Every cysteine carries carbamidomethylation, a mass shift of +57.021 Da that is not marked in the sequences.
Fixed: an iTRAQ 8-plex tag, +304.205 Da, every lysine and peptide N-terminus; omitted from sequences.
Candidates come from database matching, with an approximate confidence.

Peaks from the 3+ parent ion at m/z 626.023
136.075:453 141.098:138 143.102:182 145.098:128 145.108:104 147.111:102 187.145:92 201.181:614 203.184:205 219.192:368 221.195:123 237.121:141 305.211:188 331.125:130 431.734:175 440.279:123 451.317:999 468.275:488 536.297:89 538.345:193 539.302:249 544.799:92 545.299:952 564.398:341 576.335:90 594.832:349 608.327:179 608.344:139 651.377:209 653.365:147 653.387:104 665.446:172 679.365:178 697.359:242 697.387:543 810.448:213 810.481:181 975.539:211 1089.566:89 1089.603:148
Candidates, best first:
#1 YASALTNDATIK (very strong, 99%)
Elemental formula: C69[13C]14H138N20[15N]2O26
Theoretical neutral mass: 1875.0563 Da
Matched intensity: 40%
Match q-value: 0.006
Neutral mass: 1875.047 Da
Order taken from the database: A2-A4, T6-A9
Peak labels: 451.317: y1, 697.387: b4, 468.275: b1, 136.075: Imm-Y, 564.398: y2, 305.211: whole tag, 810.481: b5, 608.327: b3-H2O, 679.365: b4-H2O, 665.446: y3, 331.125: internal TND, 440.279: a1

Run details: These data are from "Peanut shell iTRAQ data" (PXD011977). This one is from Arachis hypogaea. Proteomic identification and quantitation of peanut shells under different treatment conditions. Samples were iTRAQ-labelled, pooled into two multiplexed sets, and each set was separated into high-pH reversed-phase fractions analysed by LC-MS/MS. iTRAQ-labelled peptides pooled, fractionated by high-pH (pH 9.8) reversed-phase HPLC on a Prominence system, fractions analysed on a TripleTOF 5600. Conditions of this sample: run type: fraction series; material: shell; extract: high-pH reversed-phase peptide fraction; itraq channels: mixed treatment conditions. Digestion enzyme: trypsin. Acquired on TripleTOF 5600.